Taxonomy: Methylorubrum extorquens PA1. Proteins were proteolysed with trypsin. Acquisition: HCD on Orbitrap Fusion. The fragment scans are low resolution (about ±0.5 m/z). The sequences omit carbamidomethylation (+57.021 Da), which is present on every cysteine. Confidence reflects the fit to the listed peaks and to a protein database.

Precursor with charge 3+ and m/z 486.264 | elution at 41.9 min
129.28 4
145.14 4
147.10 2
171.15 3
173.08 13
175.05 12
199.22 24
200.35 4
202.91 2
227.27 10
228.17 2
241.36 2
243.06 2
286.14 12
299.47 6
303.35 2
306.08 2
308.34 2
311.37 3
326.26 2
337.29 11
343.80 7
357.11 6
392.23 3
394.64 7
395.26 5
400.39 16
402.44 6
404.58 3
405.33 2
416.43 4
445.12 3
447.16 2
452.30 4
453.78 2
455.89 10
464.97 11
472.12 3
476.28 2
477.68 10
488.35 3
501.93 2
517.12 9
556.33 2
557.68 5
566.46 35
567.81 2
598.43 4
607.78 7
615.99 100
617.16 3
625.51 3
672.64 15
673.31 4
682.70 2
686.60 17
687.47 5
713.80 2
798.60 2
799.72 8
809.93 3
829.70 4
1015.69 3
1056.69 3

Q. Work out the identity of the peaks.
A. 175.05 y1; 199.22 a2; 227.27 b2; 308.34 b3-H2O; 326.26 b3; 337.29 y5(2+); 402.44 y3; 452.30 y7(2+); 517.12 y4 or y8(2+); 566.46 y9(2+); 615.99 y10(2+); 672.64 y11(2+); 673.31 y5

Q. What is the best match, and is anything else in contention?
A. LLVVEDDRDINR
Probability: 99%

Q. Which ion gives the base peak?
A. m/z 615.99 represents y10(2+), namely the last 10 residues (VVEDDRDINR), charge 2+.

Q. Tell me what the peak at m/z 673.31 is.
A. mz=673.31; ion=y5; description=the last 5 residues (RDINR), charge 1+

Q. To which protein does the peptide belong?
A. Response regulator transcription factor (KEC54_08225, A0AAX3WL38), residues 3 to 14 (shared; other genes: 2).